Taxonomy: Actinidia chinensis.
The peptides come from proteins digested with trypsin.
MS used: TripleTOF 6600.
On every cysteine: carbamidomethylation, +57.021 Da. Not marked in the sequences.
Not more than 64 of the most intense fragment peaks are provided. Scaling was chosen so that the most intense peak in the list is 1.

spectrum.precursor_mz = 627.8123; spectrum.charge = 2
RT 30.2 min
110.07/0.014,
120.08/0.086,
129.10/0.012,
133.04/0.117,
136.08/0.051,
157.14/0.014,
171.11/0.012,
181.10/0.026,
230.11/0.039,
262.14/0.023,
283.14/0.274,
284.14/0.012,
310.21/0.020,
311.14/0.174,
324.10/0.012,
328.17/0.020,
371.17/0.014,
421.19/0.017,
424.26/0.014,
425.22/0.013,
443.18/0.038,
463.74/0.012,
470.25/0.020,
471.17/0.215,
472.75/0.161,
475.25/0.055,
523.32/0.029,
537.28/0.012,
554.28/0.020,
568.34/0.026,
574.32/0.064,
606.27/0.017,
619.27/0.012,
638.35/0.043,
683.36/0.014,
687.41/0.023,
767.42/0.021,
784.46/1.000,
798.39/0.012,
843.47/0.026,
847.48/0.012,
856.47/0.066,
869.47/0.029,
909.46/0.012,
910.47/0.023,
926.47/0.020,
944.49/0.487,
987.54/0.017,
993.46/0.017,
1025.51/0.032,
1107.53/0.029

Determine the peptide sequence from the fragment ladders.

Since the precursor at m/z 627.8123 has charge 2+, its neutral mass is 1253.610 Da.

y ladder, starting at 19.018 for water plus a proton, read from the C-terminus:
y2 262.14: +243.12 = a gap that may be D + K, or R + S (this step gives no order)
y4 475.25: +213.11 = a gap that may be G + R, or N + V (this step gives no order)
y5 574.32: +99.07 = V
y6 687.41: +113.09 = L/I
y7 784.46: +97.05 = P
y8 944.49: +160.03 = C(+57.02)
y9 1107.53: +163.04 = Y
Between the last y ion and the whole peptide (MH+): 147.09 = F

b ladder, read from the N-terminal end, beginning with a proton (1.007):
b2 311.14: +310.13 = a gap that may be F + Y (this step gives no order)
b3 471.17: +160.03 = C(+57.02)

Together the steps give FYCPLV[213.11 Da][243.12 Da], with each open stretch written as its mass. Each L may be isoleucine.

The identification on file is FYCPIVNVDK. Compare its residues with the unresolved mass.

NV accounts for the 213.11 gap (calc. 213.111).
DK accounts for the 243.12 gap (calc. 243.122).
The peptide's calculated mass is 1253.611 Da.

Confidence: near certain
Marked peaks: 784.46 -> y7, 944.49 -> y8, 283.14 -> a2, 471.17 -> b3, 311.14 -> b2, 472.75 -> y8^2, 133.04 -> C(cam) immonium, 120.08 -> F immonium, 574.32 -> y5, 475.25 -> y4, 136.08 -> Y immonium, 638.35 -> int(PIVNVD), 443.18 -> a3, 523.32 -> int(PIVNV), 1107.53 -> y9, 262.14 -> y2, 687.41 -> y6, 767.42 -> y7-NH3, 926.47 -> y8-H2O, 310.21 -> int(PIV), 554.28 -> y9^2, 371.17 -> int(CPI), 324.10 -> int(YC), 463.74 -> y8-H2O^2